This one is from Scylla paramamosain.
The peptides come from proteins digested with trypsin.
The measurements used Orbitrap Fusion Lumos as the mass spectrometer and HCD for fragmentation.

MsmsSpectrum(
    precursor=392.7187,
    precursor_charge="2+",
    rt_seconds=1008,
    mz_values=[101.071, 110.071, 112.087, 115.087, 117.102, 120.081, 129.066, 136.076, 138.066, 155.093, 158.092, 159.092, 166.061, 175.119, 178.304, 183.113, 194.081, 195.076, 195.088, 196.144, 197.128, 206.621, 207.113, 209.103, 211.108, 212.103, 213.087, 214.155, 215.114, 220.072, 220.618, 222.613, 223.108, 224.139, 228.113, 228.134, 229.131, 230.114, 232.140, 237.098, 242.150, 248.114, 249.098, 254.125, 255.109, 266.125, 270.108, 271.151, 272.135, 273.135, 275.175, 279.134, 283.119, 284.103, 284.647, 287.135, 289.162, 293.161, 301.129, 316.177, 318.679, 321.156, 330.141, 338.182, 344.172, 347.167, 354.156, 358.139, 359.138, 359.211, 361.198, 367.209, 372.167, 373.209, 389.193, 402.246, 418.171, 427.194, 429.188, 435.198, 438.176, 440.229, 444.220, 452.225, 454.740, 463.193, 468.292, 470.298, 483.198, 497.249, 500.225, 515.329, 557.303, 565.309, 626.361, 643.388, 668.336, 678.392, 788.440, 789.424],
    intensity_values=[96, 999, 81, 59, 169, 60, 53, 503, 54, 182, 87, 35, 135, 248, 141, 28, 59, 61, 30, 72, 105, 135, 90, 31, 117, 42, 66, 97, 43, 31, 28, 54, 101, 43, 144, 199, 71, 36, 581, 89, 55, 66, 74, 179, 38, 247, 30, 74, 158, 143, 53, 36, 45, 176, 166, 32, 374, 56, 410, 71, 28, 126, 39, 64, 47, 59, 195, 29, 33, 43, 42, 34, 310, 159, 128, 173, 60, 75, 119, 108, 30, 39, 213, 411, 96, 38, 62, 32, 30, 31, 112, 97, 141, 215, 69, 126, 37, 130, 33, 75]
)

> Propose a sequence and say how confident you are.
* VQLPDGR	99%

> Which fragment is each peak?
175.119: y1 +R, 232.140: y2 +G, 347.167: y3 +D, 444.220: y4 +P, 222.613: y4^2+, 557.303: y5 +L, 228.134: b2 +VQ, 158.092: y1-NH3, 215.114: y2-NH3, 330.141: y3-NH3, 427.194: y4-NH3, 668.336: y6-NH3, 211.108: b2-NH3, 101.071: imm(Q), 112.087: imm(R-NH3)

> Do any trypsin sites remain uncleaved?
None present.

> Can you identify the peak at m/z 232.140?
m/z 232.140 corresponds to y2, i.e. the last 2 residues (GR), charge 1+.

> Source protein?
Pro-resilin (O3P69_014894, A0AAW0TYE1), residues 197 to 203 (shared; other genes: 42).